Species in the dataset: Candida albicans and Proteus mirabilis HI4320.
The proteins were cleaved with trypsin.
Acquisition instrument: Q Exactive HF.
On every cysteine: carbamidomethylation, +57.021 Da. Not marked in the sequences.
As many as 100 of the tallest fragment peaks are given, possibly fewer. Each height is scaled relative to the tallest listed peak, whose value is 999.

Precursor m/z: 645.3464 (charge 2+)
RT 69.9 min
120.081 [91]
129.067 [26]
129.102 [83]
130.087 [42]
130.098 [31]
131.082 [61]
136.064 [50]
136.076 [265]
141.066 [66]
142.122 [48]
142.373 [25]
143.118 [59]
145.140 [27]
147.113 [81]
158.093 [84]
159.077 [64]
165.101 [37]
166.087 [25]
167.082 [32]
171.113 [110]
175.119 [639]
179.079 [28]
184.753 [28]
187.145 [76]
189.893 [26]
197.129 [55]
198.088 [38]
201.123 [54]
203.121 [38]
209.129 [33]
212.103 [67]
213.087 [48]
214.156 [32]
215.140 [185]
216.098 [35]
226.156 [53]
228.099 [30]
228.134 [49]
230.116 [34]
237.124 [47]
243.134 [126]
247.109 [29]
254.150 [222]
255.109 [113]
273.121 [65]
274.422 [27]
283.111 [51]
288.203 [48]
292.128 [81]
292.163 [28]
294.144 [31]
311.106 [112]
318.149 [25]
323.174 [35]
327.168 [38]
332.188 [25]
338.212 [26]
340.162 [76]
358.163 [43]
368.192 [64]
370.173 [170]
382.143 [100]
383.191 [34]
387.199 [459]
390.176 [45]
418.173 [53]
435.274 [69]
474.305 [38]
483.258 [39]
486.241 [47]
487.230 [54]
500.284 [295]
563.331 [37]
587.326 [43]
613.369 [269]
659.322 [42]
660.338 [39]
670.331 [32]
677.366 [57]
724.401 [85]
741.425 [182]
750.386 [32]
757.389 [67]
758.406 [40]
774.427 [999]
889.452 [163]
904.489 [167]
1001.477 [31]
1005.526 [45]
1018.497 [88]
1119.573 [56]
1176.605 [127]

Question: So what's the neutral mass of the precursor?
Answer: Take the m/z, subtract 1.00728, multiply what remains by 2, and you get 1288.678 Da.

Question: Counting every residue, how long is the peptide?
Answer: It contains 12 residues.

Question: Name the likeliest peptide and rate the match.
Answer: LGGGTYQILPDR
Certainty: near certain, 99%
Lower-ranked matches: none in contention

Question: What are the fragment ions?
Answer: imm Y 136.076; a2 143.118; y1-NH3 158.093; b2 171.113; y1 175.119; internal GGT-H2O 198.088; internal PD 213.087; internal GGT 216.098; b3 228.134; y2-NH3 273.121; internal YQ 292.128; b5-H2O 368.192; y3-NH3 370.173; y3 387.199; y4-NH3 483.258; y4 500.284; y5 613.369; b7-H2O 659.322; y6-NH3 724.401; y6 741.425; y7 904.489; y10 1119.573; y11 1176.605
Another precursor seems to contribute: GTLEDPNQFIR (2+), giving b2 159.077; y2 288.203; y3 435.274; y4 563.331; y6 774.427; y7 889.452; y8 1018.497